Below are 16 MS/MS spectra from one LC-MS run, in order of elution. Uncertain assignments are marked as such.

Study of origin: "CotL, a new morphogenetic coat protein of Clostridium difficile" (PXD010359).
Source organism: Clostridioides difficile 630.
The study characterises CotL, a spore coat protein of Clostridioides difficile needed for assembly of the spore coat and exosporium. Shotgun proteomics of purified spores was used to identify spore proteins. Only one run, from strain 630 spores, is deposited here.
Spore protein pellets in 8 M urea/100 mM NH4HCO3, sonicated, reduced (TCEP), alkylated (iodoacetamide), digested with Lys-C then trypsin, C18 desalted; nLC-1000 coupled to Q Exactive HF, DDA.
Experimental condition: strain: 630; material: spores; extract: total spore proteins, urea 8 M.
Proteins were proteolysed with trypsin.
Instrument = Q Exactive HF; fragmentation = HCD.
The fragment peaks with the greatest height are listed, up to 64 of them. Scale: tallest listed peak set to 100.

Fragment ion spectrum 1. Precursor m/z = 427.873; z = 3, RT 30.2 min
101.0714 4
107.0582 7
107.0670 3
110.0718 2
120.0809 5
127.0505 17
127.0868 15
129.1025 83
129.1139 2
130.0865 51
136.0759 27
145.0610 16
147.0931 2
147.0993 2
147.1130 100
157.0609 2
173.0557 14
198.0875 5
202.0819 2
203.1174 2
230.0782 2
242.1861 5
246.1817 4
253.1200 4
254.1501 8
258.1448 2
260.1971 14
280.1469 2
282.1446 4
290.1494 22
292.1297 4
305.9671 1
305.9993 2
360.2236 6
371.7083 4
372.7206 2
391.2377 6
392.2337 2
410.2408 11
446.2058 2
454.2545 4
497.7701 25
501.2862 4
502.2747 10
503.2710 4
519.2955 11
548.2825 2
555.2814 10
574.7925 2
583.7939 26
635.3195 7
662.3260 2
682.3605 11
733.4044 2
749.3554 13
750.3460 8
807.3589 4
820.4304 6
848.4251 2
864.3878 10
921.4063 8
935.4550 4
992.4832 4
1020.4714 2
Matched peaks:
  147.11 y1 +K
  246.18 y2 +V
  360.22 y3 +N
  372.72 y6++ +RID
  454.25 y7++ +Y
  497.77 y8++ +S
  555.28 y9++ +D
  583.79 y10++ +G
  173.06 b2 +N[Deamidated]G
  807.36 b7
  129.10 y1-H2O
  130.09 y1-NH3
  574.79 y10-H2O++
  145.06 a2
  202.08 int. DN-CO
  230.08 int. DN
  548.28 int. YRID
  129.11 immonium R
  136.08 immonium Y
Interpretation: N[Deamidated]GDSYRIDNVK, probability 99%

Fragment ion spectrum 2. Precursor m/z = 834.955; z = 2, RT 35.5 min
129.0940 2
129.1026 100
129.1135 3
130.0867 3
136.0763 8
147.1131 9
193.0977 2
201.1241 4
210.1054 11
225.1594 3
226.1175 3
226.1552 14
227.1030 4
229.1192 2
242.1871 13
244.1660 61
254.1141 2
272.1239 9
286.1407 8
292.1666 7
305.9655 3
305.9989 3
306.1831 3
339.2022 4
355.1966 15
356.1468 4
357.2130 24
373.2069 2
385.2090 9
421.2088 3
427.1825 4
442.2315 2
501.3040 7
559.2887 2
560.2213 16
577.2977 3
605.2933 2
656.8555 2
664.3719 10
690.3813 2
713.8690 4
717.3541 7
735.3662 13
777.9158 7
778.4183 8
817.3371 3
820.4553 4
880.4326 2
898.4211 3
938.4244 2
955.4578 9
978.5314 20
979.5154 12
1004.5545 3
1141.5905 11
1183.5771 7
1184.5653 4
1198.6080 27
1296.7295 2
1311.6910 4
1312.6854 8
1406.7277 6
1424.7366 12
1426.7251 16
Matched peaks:
  147.11 y1 +K
  244.17 y2 +P
  373.21 y3 +E
  501.30 y4 +K
  664.37 y5 +Y
  820.46 y7 +GV
  978.53 y9 +GT
  1141.59 y10 +Y
  1198.61 y11 +G
  1311.69 y12 +L
  1426.73 y13 +D
  713.87 y13++
  777.92 y14++ +K
  242.19 b2 +LK
  357.21 b3 +D
  690.38 b6 +LGY
  1004.55 b10
  1424.74 b13 +YKE
  129.10 y1-H2O
  130.09 y1-NH3
  226.16 y2-H2O
  355.20 y3-H2O
  225.16 b2-NH3
  339.20 b3-H2O
  1406.73 b13-H2O
  201.12 int. DL-CO
  227.10 int. EP
  229.12 int. DL
  286.14 int. DLG
  292.17 int. YK
  421.21 int. YKE
  136.08 immonium Y
  778.42 y14++ isotope
  1312.69 y12 isotope
Interpretation: LKDLGYGTGVYKEPK selected as M+1, probability 99%

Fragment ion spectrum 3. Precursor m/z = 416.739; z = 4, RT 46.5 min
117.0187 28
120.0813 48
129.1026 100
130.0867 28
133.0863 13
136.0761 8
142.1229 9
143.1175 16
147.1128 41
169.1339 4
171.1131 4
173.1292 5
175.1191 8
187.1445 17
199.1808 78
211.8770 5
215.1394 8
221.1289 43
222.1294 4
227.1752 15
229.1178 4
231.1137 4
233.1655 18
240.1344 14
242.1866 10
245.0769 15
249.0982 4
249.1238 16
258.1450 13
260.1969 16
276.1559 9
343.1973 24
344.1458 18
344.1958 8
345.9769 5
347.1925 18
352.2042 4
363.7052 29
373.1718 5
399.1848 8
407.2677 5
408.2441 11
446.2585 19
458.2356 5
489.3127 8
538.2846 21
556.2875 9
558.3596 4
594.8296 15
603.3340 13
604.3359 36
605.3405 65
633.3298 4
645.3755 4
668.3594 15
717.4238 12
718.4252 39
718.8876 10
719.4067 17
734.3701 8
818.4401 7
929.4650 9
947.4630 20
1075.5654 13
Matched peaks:
  147.11 y1 +K
  276.16 y2 +E
  347.19 y3 +A
  446.26 y4 +V
  352.20 y6++ +EK
  818.44 y7 +D
  947.46 y8 +E
  1075.57 y9 +K
  538.28 y9++
  594.83 y10++ +I
  668.36 y11++ +F
  718.89 y12++ +T
  227.18 b2 +IL
  129.10 y1-H2O
  130.09 y1-NH3
  258.15 y2-H2O
  343.20 y6-H2O++
  929.47 y8-H2O
  199.18 a2
  373.17 int. KED
  120.08 immonium F
Interpretation: ILTFIKEDEKVAEK selected as M+1, probability 99%

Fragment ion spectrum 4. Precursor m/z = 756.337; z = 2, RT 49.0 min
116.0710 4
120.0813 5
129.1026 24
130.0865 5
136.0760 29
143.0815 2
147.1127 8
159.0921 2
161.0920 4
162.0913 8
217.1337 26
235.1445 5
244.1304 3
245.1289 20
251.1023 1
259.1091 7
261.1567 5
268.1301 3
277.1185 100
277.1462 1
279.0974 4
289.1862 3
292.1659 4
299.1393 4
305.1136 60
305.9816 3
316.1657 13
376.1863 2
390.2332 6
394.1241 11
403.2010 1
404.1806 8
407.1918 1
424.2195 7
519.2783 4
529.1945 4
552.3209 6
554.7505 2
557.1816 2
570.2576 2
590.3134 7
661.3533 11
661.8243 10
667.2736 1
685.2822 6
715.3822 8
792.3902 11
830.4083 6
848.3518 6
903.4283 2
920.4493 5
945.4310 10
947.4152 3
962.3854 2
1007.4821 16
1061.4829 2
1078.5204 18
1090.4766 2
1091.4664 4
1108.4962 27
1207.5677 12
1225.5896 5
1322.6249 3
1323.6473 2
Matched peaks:
  147.11 y1 +K
  261.16 y2 +N
  279.10 b2 +YD
  394.12 b3 +D
  557.18 b4 +Y
  685.28 b5 +K
  848.35 b6 +Y
  962.39 b7 +N
  1090.48 b8 +K
  129.10 y1-H2O
  130.09 y1-NH3
  244.13 y2-NH3
  667.27 b5-H2O
  251.10 a2
  529.19 a4
  136.08 immonium Y
Interpretation: YDDYKYNKC[Carbamidomethyl]NK selected as M+1, probability 90%

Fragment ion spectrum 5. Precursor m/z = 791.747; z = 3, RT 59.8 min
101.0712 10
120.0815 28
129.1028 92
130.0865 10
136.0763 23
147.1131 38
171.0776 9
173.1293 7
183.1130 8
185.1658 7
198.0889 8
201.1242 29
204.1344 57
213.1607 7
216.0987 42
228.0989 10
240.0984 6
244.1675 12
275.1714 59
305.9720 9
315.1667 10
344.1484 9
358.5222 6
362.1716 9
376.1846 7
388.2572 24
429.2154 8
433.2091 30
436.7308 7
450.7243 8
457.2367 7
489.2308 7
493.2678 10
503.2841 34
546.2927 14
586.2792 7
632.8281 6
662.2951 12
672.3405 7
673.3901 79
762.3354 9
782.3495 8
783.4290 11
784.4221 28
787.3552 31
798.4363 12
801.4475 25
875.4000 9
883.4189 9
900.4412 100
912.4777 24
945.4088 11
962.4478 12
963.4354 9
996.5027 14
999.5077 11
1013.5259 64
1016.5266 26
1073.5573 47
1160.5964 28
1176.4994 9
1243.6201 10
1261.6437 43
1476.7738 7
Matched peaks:
  147.11 y1 +K
  204.13 y2 +G
  275.17 y3 +A
  388.26 y4 +L
  503.28 y5 +D
  673.39 y7 +GL
  801.45 y8 +Q
  1016.53 y10 +SQ
  1073.56 y11 +G
  1160.60 y12 +S
  1261.64 y13 +T
  216.10 b2 +TN
  315.17 b3 +V
  429.22 b4 +N
  672.34 b6 +KD
  787.36 b7 +D
  900.44 b8 +I
  450.72 b8++
  1013.53 b9 +L
  129.10 y1-H2O
  130.09 y1-NH3
  783.43 y8-H2O
  784.42 y8-NH3
  912.48 y9-NH3
  999.51 y10-NH3
  1243.62 y13-H2O
  198.09 b2-H2O
  883.42 b8-NH3
  996.50 b9-NH3
  173.13 int. VT-CO
  183.11 int. VT-H2O
  185.17 int. LV-CO
  201.12 int. VT
  213.16 int. LV
  344.15 int. DDI
  101.07 immonium Q
Interpretation: TNVNKDDILVTSGSQQGLDLAGK, probability 75%; else something unlisted, probability 25%

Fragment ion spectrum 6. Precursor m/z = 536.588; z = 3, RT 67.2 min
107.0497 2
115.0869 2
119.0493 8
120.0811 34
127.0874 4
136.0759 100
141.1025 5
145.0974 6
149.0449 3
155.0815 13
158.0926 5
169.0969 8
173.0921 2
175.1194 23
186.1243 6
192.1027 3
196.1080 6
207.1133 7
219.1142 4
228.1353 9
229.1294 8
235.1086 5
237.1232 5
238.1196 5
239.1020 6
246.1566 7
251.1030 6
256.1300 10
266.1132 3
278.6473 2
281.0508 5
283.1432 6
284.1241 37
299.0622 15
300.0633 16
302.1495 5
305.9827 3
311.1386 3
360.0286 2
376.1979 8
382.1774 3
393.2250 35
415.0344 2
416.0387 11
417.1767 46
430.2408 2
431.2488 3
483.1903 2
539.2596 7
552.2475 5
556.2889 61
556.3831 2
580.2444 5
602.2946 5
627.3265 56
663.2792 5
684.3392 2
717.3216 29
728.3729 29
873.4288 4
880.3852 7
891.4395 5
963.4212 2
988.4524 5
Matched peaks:
  175.12 y1 +R
  246.16 y2 +A
  393.23 y3 +F
  556.29 y4 +Y
  278.65 y4++
  627.33 y5 +A
  728.37 y6 +T
  891.44 y7 +Y
  602.29 b5
  717.32 b6 +D
  880.39 b7 +Y
  158.09 y1-NH3
  229.13 y2-NH3
  376.20 y3-NH3
  539.26 y4-NH3
  873.43 y7-H2O
  988.45 y8-H2O
  283.14 b2-H2O
  284.12 b2-NH3
  219.11 b4-H2O++
  963.42 b8-H2O
  127.09 int. PG-CO
  145.10 int. TA-CO
  155.08 int. PG
  173.09 int. TA
  207.11 int. AY-CO
  235.11 int. AY
  302.15 int. PGF
  311.14 int. YF
  382.18 int. AYF
  417.18 int. PGFD
  483.19 int. GFDY
  580.24 int. PGFDY
  120.08 immonium F
  136.08 immonium Y
Interpretation: [Carbamidomethyl]-DKPGFDYTAYFAR, probability 50%; else DK[Carbamidomethyl]PGFDYTAYFAR, probability 20%; else something unlisted, probability 30%
Too few site-determining ions to place the modification firmly.

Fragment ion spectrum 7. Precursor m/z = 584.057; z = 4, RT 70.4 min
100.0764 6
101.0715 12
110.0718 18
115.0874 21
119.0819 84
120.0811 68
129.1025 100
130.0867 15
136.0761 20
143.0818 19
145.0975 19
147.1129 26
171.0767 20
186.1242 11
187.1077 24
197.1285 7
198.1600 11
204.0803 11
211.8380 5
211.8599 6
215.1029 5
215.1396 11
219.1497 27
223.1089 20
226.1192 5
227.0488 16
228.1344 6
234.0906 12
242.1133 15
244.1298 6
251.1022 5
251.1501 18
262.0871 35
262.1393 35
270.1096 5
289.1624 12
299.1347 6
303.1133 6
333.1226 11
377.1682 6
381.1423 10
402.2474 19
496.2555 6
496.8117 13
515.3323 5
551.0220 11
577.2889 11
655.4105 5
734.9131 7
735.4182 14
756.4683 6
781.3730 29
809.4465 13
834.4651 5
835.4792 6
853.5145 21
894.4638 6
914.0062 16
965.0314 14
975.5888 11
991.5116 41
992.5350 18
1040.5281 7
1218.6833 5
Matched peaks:
  147.11 y1 +K
  262.14 y2 +D
  377.17 y3 +D
  577.29 y5 +SL
  781.37 y7 +GF
  894.46 y8 +L
  991.51 y9 +P
  496.26 y9++
  1218.68 y11 +VK
  734.91 y13++ +HL
  914.01 y17++
  262.09 b2 +TC[Carbamidomethyl]
  333.12 b3 +A
  129.10 y1-H2O
  130.09 y1-NH3
  244.13 y2-H2O
  234.09 a2
  303.11 int. C[Carbamidomethyl]AA
  110.07 immonium H
  120.08 immonium F
  735.42 y13++ isotope
Interpretation: TC[Carbamidomethyl]AATGSTLHLVKPLGFSLDDK selected as M+2, probability 99%

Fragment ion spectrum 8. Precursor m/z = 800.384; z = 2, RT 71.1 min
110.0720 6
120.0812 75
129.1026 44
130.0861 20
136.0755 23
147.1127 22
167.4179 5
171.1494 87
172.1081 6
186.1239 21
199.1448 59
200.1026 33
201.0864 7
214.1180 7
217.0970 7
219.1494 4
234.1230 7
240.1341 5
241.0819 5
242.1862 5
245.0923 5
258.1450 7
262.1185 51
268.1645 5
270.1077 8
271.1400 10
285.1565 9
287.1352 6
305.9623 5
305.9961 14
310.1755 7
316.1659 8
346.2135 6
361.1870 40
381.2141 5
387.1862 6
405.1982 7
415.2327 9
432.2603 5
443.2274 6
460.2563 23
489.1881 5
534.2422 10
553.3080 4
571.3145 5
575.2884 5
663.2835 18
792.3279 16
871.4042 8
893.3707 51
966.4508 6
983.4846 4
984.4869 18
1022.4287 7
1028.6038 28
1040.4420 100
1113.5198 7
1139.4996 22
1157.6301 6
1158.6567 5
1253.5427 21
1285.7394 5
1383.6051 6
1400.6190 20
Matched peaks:
  147.11 y1 +K
  405.20 y3 +EE
  534.24 y4 +E
  663.28 y5 +E
  792.33 y6 +E
  893.37 y7 +T
  1040.44 y8 +F
  1139.50 y9 +V
  1253.54 y10 +N
  1400.62 y11 +F
  199.14 b2 +VV
  346.21 b3 +F
  460.26 b4 +N
  129.10 y1-H2O
  130.09 y1-NH3
  258.15 y2-H2O
  387.19 y3-H2O
  1022.43 y8-H2O
  1383.61 y11-NH3
  443.23 b4-NH3
  171.15 a2
  432.26 a4
  186.12 int. NV-CO
  214.12 int. NV
  234.12 int. FN-CO
  262.12 int. FN
  361.19 int. VFN
  120.08 immonium F
Interpretation: VVFNVFTEEEEEK selected as M+1, probability 99%

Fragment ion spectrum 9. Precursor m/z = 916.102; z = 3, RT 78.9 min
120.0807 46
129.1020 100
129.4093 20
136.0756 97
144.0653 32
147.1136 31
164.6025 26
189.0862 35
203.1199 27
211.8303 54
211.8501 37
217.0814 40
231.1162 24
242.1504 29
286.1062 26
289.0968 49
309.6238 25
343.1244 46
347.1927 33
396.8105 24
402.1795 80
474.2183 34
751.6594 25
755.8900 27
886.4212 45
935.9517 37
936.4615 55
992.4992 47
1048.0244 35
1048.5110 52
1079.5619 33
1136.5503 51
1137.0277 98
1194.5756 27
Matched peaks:
  147.11 y1 +K
  347.19 y3 +AE
  1079.56 y9
  886.42 y15++
  935.95 y16++ +V
  992.50 y17++ +I
  1136.55 y19++ +C[Carbamidomethyl]Q
  217.08 b2 +DT
  474.22 b5 +SGL
  129.10 y1-H2O
  1048.02 y18-NH3++
  286.11 b3-H2O
  343.12 b4-H2O
  189.09 a2
  402.18 int. LC[Carbamidomethyl]Q
  120.08 immonium F
  936.46 y16++ isotope
Interpretation: DTSGLC[Carbamidomethyl]QIVFDTDVDKEAFEKAEK selected as M+1, probability 90%

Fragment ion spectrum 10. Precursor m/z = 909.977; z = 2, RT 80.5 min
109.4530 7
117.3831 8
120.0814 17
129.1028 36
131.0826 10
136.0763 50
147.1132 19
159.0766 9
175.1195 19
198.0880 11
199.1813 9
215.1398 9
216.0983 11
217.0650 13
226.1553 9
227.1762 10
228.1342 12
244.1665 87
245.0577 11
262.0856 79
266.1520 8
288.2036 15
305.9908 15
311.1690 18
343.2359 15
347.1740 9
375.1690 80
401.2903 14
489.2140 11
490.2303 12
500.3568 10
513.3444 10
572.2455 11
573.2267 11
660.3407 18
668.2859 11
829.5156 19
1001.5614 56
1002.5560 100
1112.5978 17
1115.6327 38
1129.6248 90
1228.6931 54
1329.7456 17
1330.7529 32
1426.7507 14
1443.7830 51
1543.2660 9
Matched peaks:
  175.12 y1 +R
  288.20 y2 +L
  401.29 y3 +L
  500.36 y4 +V
  829.52 y7 +SIE
  1001.56 y9 +GD
  1129.62 y10 +Q
  1228.69 y11 +V
  1329.75 y12 +T
  1443.78 y13 +N
  262.09 b2 +M[Oxidation]N
  375.17 b3 +I
  489.21 b4 +N
  1112.60 y10-NH3
  1426.75 y13-NH3
  198.09 b2-CH4SO
  245.06 b2-NH3
  572.25 b5-H2O
  347.17 a3
  199.18 int. LL-CO
  216.10 int. NT
  227.18 int. LL
  228.13 int. NI
  1002.56 y9 isotope
  1330.75 y12 isotope
Interpretation: M[Oxidation]NINTVQGDSIEVLLR selected as M+1, probability 99%

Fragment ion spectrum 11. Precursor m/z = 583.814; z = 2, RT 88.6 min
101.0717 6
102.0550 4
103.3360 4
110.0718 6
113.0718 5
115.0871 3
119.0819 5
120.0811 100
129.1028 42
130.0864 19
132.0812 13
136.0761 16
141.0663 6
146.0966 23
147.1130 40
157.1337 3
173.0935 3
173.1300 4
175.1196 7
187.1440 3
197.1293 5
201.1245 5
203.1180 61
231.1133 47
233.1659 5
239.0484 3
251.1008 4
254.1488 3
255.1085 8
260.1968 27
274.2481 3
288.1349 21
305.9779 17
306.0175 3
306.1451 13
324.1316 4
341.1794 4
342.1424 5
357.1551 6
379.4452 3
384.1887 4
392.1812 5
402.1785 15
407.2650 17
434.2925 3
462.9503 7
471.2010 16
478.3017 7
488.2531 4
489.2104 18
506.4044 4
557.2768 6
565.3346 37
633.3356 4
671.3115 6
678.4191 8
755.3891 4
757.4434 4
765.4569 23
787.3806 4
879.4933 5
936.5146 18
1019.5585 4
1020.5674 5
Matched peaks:
  147.11 y1 +K
  260.20 y2 +I
  407.27 y3 +F
  478.30 y4 +A
  565.33 y5 +S
  678.42 y6 +I
  765.46 y7 +S
  879.49 y8 +N
  936.51 y9 +G
  231.11 b2 +[Delta:H(2)C(2)]-FG
  288.13 b3 +G
  402.18 b4 +N
  489.21 b5 +S
  129.10 y1-H2O
  130.09 y1-NH3
  471.20 b5-H2O
  671.31 b7-H2O
  146.10 a1
  203.12 a2
  173.13 int. SI-CO
  201.12 int. SI
  306.15 int. SAF
  120.08 immonium F
Interpretation: [Delta:H(2)C(2)]-FGGNSISAFIK, probability 80%; else something unlisted, probability 20%

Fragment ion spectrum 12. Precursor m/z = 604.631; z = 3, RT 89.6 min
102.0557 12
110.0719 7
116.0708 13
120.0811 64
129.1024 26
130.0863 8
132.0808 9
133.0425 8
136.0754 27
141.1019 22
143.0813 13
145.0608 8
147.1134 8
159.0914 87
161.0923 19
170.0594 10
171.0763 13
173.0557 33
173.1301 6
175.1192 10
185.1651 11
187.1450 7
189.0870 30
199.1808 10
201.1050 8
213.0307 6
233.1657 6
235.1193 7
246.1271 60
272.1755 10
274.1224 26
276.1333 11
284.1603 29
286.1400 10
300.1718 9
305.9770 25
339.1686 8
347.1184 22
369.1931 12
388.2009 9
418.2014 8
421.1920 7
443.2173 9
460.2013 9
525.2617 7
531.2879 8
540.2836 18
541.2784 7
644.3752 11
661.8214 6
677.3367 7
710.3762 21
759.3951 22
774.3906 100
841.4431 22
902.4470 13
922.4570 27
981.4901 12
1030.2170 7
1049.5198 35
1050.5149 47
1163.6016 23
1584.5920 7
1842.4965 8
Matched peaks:
  175.12 y1 +R
  540.28 y4 +TYT
  677.34 y5 +H
  339.17 y5++
  774.39 y6 +P
  902.45 y7 +Q
  1049.52 y8 +F
  525.26 y8++
  661.82 y10++ +C[Carbamidomethyl]I
  189.09 b2 +ST
  443.22 y7-NH3++
  171.08 b2-H2O
  284.16 b3-H2O
  161.09 a2
  235.12 int. PH
  246.13 int. C[Carbamidomethyl]I-CO
  272.18 int. LW-CO
  274.12 int. C[Carbamidomethyl]I
  276.13 int. FQ
  300.17 int. LW
  347.12 int. WC[Carbamidomethyl]
  421.19 int. C[Carbamidomethyl]IF
  460.20 int. LWC[Carbamidomethyl]
  110.07 immonium H
  120.08 immonium F
  133.04 immonium C(cam)
  136.08 immonium Y
  159.09 immonium W
  1050.51 y8 isotope
Interpretation: STLWC[Carbamidomethyl]IFQPHTYTR selected as M+2, probability 99%

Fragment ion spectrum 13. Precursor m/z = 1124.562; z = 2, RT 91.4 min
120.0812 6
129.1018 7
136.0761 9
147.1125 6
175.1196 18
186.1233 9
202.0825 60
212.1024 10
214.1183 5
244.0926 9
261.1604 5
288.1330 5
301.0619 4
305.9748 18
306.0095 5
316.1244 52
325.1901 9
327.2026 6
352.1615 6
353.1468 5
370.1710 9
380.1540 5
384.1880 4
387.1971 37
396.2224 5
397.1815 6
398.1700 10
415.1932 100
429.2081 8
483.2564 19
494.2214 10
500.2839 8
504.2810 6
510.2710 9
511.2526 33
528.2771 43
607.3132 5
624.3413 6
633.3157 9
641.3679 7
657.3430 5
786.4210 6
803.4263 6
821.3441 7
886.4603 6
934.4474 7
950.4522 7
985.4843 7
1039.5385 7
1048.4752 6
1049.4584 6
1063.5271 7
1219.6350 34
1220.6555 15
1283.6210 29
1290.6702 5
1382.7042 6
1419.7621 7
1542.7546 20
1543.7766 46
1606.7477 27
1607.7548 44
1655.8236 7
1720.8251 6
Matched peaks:
  147.11 y1 +K
  821.34 y6
  1048.48 y8 +NI
  1606.75 y13
  202.08 b2 +SN
  316.12 b3 +N
  415.19 b4 +V
  528.28 b5 +I
  641.37 b6 +I
  129.10 y1-H2O
  1542.75 y13-CH4SO
  397.18 b4-H2O
  398.17 b4-NH3
  510.27 b5-H2O
  511.25 b5-NH3
  624.34 b6-NH3
  288.13 a3
  387.20 a4
  500.28 a5
  186.12 int. NV-CO
  212.10 int. PN
  214.12 int. NV
  327.20 int. NVI
  429.21 int. NISN
  120.08 immonium F
  136.08 immonium Y
  1607.75 y13 isotope
Interpretation: SNNVIIPNISFNISNM[Oxidation]YYK selected as M+1, probability 75%; else SNNVIIPN[Deamidated]ISFNISNM[Oxidation]YYK, probability 15%; else SNNVIIPNISFN[Deamidated]ISNM[Oxidation]YYK, probability 10%
The extra dalton could be deamidation or an isotope peak.

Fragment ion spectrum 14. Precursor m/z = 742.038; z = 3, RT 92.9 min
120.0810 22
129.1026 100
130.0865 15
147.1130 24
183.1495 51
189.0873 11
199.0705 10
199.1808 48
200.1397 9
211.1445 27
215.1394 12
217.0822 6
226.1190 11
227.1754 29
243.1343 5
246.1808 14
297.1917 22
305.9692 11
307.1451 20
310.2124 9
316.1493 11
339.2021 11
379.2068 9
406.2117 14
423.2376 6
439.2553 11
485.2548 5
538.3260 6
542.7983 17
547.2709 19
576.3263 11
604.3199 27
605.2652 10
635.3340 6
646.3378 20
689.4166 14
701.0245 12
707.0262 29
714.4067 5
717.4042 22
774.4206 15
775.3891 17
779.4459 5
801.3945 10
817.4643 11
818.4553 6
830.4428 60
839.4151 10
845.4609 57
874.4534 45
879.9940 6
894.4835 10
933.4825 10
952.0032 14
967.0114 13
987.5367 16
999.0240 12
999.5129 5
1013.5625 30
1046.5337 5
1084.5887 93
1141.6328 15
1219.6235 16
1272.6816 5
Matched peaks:
  147.11 y1 +K
  689.42 y7
  818.46 y8 +E
  933.48 y9 +D
  547.27 y10++ +C[Carbamidomethyl]
  316.15 b3 +SDI
  714.41 b7
  129.10 y1-H2O
  130.09 y1-NH3
  215.14 y4-NH3++
Interpretation: SDIITLAIESSC[Carbamidomethyl]DETAASVLK selected as M+1, probability 85%; else something unlisted, probability 15%

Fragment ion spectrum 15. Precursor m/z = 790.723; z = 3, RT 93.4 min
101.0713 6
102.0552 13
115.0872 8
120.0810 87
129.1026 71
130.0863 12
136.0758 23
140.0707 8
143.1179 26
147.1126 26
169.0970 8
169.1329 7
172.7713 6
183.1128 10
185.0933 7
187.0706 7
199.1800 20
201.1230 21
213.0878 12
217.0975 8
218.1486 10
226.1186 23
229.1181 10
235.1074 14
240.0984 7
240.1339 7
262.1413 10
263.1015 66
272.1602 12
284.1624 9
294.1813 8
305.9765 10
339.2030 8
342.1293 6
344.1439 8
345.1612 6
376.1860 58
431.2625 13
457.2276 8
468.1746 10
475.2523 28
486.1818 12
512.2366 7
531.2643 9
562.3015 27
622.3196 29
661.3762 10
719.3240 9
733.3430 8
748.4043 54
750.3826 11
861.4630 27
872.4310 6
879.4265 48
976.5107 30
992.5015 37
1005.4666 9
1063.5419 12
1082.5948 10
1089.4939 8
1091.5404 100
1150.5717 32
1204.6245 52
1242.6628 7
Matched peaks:
  147.11 y1 +K
  262.14 y2 +D
  475.25 y4 +NV
  622.32 y5 +F
  750.38 y6 +Q
  879.43 y7 +E
  992.50 y8 +I
  1063.54 y9 +A
  1150.57 y10 +S
  1005.47 b10
  129.10 y1-H2O
  130.09 y1-NH3
  733.34 y6-NH3
  213.09 b2-H2O
  342.13 b3-H2O
  486.18 b5-H2O
  102.06 a1
  272.16 int. LSA
  101.07 immonium Q
  120.08 immonium F
Interpretation: ETEGSFSGPLTLSAIEQFNVDK selected as M+1, probability 90%

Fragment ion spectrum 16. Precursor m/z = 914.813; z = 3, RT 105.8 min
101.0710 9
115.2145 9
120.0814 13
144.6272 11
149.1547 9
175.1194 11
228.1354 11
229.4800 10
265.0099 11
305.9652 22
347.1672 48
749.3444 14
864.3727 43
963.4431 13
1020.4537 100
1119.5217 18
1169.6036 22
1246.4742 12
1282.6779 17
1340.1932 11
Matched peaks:
  175.12 y1 +R
  347.17 y3 +GD
  749.34 y7
  864.37 y8 +D
  963.44 y9 +V
  1020.45 y10 +G
  1119.52 y11 +V
  1169.60 b10
  1282.68 b11 +I
  228.14 int. QV
  101.07 immonium Q
Interpretation: LLQVESELQEIVQLVGVDSLSDGDR selected as M+1, probability 90%